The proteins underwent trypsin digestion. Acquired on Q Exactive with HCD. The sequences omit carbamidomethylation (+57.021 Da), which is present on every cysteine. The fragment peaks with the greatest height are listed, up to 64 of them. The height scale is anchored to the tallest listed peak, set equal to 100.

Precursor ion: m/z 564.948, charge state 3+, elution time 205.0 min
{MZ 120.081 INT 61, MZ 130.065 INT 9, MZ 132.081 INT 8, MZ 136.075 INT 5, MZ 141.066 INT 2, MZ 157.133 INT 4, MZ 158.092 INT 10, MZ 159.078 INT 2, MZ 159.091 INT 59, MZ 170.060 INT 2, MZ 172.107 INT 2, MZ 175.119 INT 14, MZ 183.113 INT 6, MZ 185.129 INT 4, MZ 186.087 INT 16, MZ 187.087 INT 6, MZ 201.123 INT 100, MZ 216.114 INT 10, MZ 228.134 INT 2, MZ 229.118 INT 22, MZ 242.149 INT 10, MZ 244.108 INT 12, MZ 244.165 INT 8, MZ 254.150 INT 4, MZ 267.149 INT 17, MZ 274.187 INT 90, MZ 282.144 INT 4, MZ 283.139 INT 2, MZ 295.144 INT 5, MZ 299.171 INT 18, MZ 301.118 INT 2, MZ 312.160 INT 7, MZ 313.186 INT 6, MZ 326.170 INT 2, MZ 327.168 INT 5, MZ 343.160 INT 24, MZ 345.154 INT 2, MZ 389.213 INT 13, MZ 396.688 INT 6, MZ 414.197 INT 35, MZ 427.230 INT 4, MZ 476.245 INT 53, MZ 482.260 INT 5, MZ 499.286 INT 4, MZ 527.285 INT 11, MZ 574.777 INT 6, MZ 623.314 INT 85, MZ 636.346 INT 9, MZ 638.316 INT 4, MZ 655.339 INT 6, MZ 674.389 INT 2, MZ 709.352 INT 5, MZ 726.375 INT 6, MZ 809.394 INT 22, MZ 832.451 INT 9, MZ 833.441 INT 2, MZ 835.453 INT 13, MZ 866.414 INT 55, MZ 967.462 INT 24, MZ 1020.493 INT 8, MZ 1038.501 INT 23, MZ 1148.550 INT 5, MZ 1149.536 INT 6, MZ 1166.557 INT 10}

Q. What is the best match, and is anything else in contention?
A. DLNAIQATGWFSDVR (secure)

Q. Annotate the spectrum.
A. 175.119 -> y1, 274.187 -> y2, 389.213 -> y3, 476.245 -> y4, 623.314 -> y5, 312.160 -> y5++, 809.394 -> y6, 866.414 -> y7, 967.462 -> y8, 1038.501 -> y9, 1166.557 -> y10, 229.118 -> b2, 343.160 -> b3, 414.197 -> b4, 527.285 -> b5, 655.339 -> b6, 726.375 -> b7, 158.092 -> y1-NH3, 396.688 -> y6-NH3++, 1020.493 -> y9-H2O, 1148.550 -> y10-H2O, 1149.536 -> y10-NH3, 574.777 -> y10-H2O++, 638.316 -> b6-NH3, 709.352 -> b7-NH3, 201.123 -> a2, 499.286 -> a5, 141.066 -> internal TG-H2O, 157.133 -> internal AI-CO, 159.078 -> internal TG, 185.129 -> internal AI, 186.087 -> internal NA, 216.114 -> internal GW-CO, 228.134 -> internal LN, 242.149 -> internal IQ, 244.108 -> internal GW, 299.171 -> internal LNA, 313.186 -> internal AIQ, 345.154 -> internal TGW, 427.230 -> internal NAIQ, 120.081 -> F immonium, 159.091 -> W immonium

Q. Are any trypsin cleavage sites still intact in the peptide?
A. None.

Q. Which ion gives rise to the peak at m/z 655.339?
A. m/z 655.339 is b6: the first 6 residues (DLNAIQ), charge 1+.

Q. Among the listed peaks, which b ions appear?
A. b2, b3, b4, b5, b6 and b7.

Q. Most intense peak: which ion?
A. The signal at m/z 201.123 is annotated a2: the first 2 residues (DL), charge 1+, minus CO.